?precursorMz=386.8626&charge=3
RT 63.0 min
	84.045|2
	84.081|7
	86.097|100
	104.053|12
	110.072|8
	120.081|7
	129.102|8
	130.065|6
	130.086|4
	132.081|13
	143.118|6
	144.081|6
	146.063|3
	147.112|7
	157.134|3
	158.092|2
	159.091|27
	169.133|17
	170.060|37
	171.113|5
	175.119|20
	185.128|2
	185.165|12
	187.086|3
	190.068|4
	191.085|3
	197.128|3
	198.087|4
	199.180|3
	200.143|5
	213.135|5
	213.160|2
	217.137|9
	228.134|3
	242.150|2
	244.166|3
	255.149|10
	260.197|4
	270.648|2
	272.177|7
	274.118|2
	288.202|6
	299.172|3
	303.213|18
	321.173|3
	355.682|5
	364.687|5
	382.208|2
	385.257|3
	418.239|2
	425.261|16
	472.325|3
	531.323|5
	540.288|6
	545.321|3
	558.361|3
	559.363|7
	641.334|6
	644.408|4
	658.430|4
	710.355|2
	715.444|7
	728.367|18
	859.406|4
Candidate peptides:
* WLMSTDHLR (prob. 99%)
Modified residues: none
Formula: C51H79N15O14S
Backbone bonds with an ion: 7 of 8
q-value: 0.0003
Stretches of unproven order: W1-L2
Fragment annotation:
	84.045|2 = unknown
	84.081|7 = unknown
	86.097|100 = immonium L/I
	104.053|12 = immonium M
	110.072|8 = immonium H
	120.081|7 = unknown
	129.102|8 = unknown
	130.065|6 = unknown
	130.086|4 = unknown
	132.081|13 = unknown
	143.118|6 = unknown
	144.081|6 = unknown
	146.063|3 = unknown
	147.112|7 = unknown
	157.134|3 = unknown
	158.092|2 = y1-NH3
	159.091|27 = immonium W
	169.133|17 = unknown
	170.060|37 = unknown
	171.113|5 = unknown
	175.119|20 = y1
	185.128|2 = unknown
	185.165|12 = unknown
	187.086|3 = unknown
	190.068|4 = unknown
	191.085|3 = unknown
	197.128|3 = unknown
	198.087|4 = unknown
	199.180|3 = unknown
	200.143|5 = unknown
	213.135|5 = y3^2
	213.160|2 = unknown
	217.137|9 = unknown
	228.134|3 = unknown
	242.150|2 = unknown
	244.166|3 = unknown
	255.149|10 = unknown
	260.197|4 = unknown
	270.648|2 = y4^2
	272.177|7 = a2
	274.118|2 = unknown
	288.202|6 = y2
	299.172|3 = unknown
	303.213|18 = unknown
	321.173|3 = y5^2
	355.682|5 = y6-H2O^2
	364.687|5 = y6^2
	382.208|2 = unknown
	385.257|3 = unknown
	418.239|2 = unknown
	425.261|16 = y3
	472.325|3 = unknown
	531.323|5 = unknown
	540.288|6 = y4
	545.321|3 = unknown
	558.361|3 = unknown
	559.363|7 = unknown
	641.334|6 = y5
	644.408|4 = unknown
	658.430|4 = unknown
	710.355|2 = y6-H2O
	715.444|7 = unknown
	728.367|18 = y6
	859.406|4 = y7

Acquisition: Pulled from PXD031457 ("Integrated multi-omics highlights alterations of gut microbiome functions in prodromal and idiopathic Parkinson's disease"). The sample: organism: human gut metagenome; material: feces. The digesting enzyme was trypsin. MS used: Q Exactive HF.